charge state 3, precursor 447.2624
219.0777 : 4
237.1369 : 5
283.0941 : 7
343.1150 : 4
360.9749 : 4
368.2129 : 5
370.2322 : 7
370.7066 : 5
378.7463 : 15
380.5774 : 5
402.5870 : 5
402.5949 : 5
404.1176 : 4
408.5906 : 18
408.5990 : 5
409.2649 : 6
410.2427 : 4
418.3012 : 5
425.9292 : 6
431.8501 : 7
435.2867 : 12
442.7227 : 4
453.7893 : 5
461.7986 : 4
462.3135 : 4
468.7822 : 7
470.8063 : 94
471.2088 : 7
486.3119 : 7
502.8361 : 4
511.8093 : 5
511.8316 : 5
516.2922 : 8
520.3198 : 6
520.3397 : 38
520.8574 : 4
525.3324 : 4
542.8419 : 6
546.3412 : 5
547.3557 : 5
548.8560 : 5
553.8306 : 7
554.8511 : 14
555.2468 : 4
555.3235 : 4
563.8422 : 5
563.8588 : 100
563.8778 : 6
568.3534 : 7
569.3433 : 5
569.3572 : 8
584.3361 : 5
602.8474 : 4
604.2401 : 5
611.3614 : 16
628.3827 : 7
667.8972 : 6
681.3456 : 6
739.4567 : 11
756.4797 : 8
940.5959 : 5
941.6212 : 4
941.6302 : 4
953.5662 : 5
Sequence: CAGAPALPLRSKR 98%
Modified residues: none
Mass error: +7.4 ppm
Share of listed intensity explained: 31%
Cleavages seen: 6 of 12
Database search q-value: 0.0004
Protein: Uncharacterized protein (Gm4200, Q8K1Z2)
Location: 63-75
Stretches of unproven order: C1-G3, A4-P5, R10-R13
Annotated peaks:
y8^2: 470.8063
y6^2: 378.7463
y10^2: 554.8511
y7^2: 435.2867
y6-17: 739.4567
y6: 756.4797
b6: 471.2088
y6-17^2: 370.2322
b8: 681.3456
y4: 546.3412
y8: 940.5959
y8-18^2: 461.7986

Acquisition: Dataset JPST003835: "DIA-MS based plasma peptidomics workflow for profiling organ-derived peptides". Derived from Mus musculus. Prep note: protease digestion skipped. Instrument: timsTOF HT.